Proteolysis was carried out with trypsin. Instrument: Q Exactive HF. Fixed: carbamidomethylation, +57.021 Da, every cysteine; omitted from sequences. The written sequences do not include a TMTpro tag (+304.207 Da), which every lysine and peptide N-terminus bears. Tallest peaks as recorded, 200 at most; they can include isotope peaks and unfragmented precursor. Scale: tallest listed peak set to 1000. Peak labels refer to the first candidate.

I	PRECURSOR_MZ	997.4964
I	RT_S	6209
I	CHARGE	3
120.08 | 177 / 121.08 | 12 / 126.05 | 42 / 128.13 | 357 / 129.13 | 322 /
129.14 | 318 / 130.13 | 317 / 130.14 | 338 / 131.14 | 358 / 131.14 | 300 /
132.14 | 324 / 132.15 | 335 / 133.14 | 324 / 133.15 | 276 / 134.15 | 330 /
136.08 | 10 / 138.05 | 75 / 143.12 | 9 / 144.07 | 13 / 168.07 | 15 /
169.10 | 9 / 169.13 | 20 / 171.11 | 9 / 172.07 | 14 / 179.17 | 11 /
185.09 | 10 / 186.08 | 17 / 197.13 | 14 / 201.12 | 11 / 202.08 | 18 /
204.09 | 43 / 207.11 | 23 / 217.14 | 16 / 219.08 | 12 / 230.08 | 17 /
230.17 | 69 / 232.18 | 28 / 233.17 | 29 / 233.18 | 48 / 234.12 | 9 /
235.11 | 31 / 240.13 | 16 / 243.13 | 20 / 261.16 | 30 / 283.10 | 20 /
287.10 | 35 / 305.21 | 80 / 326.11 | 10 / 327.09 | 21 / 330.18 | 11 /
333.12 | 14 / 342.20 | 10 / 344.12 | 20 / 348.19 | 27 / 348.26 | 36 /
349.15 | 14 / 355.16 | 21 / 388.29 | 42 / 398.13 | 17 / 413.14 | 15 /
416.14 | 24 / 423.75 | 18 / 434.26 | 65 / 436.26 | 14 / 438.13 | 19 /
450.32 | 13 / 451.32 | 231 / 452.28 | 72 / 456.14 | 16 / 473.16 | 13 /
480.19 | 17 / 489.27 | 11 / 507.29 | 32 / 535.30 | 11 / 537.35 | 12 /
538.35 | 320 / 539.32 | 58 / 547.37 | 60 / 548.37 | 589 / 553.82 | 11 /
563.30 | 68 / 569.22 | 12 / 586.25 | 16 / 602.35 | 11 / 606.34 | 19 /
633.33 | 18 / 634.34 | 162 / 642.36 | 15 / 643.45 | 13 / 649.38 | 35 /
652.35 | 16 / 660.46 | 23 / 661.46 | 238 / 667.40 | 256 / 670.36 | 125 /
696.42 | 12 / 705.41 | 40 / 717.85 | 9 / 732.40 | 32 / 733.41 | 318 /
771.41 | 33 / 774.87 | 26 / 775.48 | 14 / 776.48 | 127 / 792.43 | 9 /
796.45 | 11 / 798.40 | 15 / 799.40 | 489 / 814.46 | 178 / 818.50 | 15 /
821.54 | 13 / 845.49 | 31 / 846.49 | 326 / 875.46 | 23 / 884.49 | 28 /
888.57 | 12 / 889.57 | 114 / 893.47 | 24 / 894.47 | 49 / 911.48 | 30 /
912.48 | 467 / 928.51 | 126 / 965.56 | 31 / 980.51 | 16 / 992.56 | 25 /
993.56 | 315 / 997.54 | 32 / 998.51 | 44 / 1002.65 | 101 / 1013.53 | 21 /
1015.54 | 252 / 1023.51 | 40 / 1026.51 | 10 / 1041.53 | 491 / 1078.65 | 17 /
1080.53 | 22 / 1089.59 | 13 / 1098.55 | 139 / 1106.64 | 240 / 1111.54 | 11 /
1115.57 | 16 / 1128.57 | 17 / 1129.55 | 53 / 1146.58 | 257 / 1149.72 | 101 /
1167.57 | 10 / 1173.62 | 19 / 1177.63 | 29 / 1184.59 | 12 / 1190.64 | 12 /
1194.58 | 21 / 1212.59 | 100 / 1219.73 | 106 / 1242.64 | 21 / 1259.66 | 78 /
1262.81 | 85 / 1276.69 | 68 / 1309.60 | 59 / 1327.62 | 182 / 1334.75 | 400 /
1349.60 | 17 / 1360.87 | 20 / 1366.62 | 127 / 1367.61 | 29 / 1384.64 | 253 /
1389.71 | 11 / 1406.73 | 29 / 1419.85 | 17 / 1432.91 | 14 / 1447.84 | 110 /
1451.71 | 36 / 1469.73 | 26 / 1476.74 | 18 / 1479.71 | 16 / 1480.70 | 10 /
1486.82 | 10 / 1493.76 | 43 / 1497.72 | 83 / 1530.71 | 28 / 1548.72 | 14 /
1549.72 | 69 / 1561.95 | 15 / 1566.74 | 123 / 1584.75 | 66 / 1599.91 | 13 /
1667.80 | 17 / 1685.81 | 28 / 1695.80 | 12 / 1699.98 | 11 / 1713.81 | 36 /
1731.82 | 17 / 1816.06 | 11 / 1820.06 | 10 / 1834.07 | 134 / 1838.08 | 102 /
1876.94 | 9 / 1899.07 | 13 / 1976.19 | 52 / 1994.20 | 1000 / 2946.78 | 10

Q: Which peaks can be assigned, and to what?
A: 1041.53 [b6]; 799.40 [b4]; 912.48 [b5]; 131.14 [reporter ion]; 128.13 [reporter ion]; 130.14 [reporter ion]; 132.15 [reporter ion]; 134.15 [reporter ion]; 132.14 [reporter ion]; 133.14 [reporter ion]; 129.13 [reporter ion]; 538.35 [y2]; 129.14 [reporter ion]; 130.13 [reporter ion]; 131.14 [reporter ion]; 133.15 [reporter ion]; 1146.58 [y7]; 667.40 [y3]; 1384.64 [b10]; 1015.54 [y6]; 451.32 [y1]; 1327.62 [b9]; 814.46 [y4]; 120.08 [immonium F]; 1098.55 [b7]; 1366.62 [b10-H2O]; 928.51 [y5]; 670.36 [b3]; 1566.74 [b12-H2O]; 1212.59 [b8]; 1497.72 [b11]; 305.21 [cleaved tag]; 1259.66 [y8]; 452.28 [b1]; 1584.75 [b12]; 1309.60 [b9-H2O]; 539.32 [b2]; 1129.55 [y7-NH3]; 894.47 [b5-H2O]; 1493.76 [y10]; 1023.51 [b6-H2O]; 1713.81 [b13-H2O]; 287.10 [internal-GND]; 649.38 [y3-H2O]; 771.41 [a4]; 235.11 [internal-SF]; 261.16 [internal-FI]; 911.48 [y5-NH3]; 1367.61 [b10-H2O isotope]; 1406.73 [y9]; 233.17 [internal-FI-CO]; 884.49 [a5]; 348.19 [internal-LSF]; 1469.73 [a11]; 416.14 [internal-EGND]; 207.11 [internal-SF-CO]; 1080.53 [b7-H2O]; 1242.64 [y8-NH3]; 1194.58 [b8-H2O]; 1013.53 [a6]; 344.12 [internal-GNDG]; 243.13 [internal-EL]; 202.08 [internal-SN]; 1476.74 [y10-NH3]; 1128.57 [y7-H2O]; 1731.82 [b13]; 230.08 [internal-ND]; 480.19 [internal-MSNF]; 1479.71 [b11-H2O]; 652.35 [b3-H2O]; 642.36 [a3]; 333.12 [internal-MSN]; 172.07 [internal-GN]; 349.15 [internal-SNF]; 1184.59 [a8]; 219.08 [internal-SM]; 121.08 [immonium F isotope]; 330.18 [internal-LSF-H2O]; 1389.71 [y9-NH3]; 201.12 [internal-LS]; 796.45 [y4-H2O]; 171.11 [internal-GL]; 143.12 [internal-GL-CO]

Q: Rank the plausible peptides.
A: FSMELEGNDGLSFIMSNFESK
Confidence in the match: near certain

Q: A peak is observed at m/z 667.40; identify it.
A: Peak at m/z 667.40, assigned y3: the last 3 residues (ESK), charge 1+.